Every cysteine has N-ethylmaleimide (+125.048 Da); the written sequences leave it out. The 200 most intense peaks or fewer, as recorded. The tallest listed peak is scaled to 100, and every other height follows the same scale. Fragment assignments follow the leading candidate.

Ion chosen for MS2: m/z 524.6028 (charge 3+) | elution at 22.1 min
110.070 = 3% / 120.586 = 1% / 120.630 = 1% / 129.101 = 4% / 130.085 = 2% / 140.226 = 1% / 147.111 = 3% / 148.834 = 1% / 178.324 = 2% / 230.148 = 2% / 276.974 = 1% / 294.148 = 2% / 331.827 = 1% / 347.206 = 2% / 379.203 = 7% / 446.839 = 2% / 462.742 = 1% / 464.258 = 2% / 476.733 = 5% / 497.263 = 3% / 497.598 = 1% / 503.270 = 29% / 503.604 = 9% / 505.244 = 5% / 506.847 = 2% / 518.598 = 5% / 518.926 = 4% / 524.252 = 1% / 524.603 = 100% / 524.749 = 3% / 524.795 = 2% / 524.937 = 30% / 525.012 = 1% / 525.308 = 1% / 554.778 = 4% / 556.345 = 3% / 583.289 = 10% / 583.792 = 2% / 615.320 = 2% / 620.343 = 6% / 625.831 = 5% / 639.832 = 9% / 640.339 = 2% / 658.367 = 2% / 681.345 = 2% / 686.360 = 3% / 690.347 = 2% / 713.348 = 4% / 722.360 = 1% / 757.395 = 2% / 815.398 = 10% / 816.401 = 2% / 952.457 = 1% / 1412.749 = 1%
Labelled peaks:
147.111 y_1
294.148 y_2
464.258 y_4
620.343 y_6
757.395 y_7
379.203 y_7^2+
615.320 b_6
686.360 b_7
815.398 b_8
952.457 b_9
476.733 b_9^2+
505.244 b_10^2+
554.778 b_11^2+
583.289 b_12^2+
639.832 b_13^2+
713.348 b_14^2+
129.101 y_1-H2O
130.085 y_1-NH3
230.148 y_2-CH4SO
556.345 y_6-CH4SO
347.206 y_7-CH4SO^2+
658.367 a_7
503.270 parent-CH4SO^3+
518.598 parent-H2O^3+
524.603 parent^3+
110.070 imm. H
503.604 parent-CH4SO^3+ iso1
524.937 parent^3+ iso1
583.792 b_12^2+ iso1
640.339 b_13^2+ iso1
816.401 b_8 iso1
Candidate: RNGSISAEHGVGIM(ox)K
Assignment confidence: 0.99
Mods: oxidation on M14 | Elemental formula: C64H110N22O22S | Error: -1.3 ppm | Bond coverage: 9 of 14 | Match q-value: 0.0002

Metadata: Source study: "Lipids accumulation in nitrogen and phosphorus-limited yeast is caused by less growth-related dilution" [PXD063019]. The study covers Yarrowia lipolytica and Rhodotorula toruloides. The protein sample was treated with trypsin for digestion. The method of fragmentation was HCD.